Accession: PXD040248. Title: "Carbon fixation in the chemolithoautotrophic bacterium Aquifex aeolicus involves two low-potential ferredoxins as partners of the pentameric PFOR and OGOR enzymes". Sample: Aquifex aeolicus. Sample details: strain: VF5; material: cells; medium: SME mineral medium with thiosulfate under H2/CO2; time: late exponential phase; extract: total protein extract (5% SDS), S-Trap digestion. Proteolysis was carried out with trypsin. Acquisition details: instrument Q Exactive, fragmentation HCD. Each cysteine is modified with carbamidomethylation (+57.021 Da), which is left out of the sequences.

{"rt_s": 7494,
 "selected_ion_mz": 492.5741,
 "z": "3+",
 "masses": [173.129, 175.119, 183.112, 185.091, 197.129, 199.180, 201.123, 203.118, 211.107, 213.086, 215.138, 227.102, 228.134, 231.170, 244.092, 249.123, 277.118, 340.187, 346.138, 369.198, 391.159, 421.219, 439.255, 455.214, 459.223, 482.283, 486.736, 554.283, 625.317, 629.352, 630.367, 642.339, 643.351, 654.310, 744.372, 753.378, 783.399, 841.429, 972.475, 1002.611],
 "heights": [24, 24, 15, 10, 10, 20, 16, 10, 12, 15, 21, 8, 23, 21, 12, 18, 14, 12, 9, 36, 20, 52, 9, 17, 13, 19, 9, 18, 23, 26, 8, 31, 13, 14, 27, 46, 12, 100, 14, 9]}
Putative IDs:
1. LNEFMPDFLGHR (99%)
Monoisotopic mass: 1474.7027 Da
Matched intensity: 53%
Bond coverage: 8 of 11
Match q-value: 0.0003
Protein: Hydrogenase large subunit (mbhL1, O66895)
Position in protein: 145-156
Measured neutral mass: 1474.700 Da
What each peak is:
- y1, 175.119
- internal PD-CO, 185.091
- b2-NH3, 211.107
- internal PD, 213.086
- b2, 228.134
- internal NE, 244.092
- internal EF-CO, 249.123
- internal EF, 277.118
- y3, 369.198
- internal NEF, 391.159
- y7++, 421.219
- y4, 482.283
- y8++, 486.736
- y5, 629.352
- y6, 744.372
- y7, 841.429
- y8, 972.475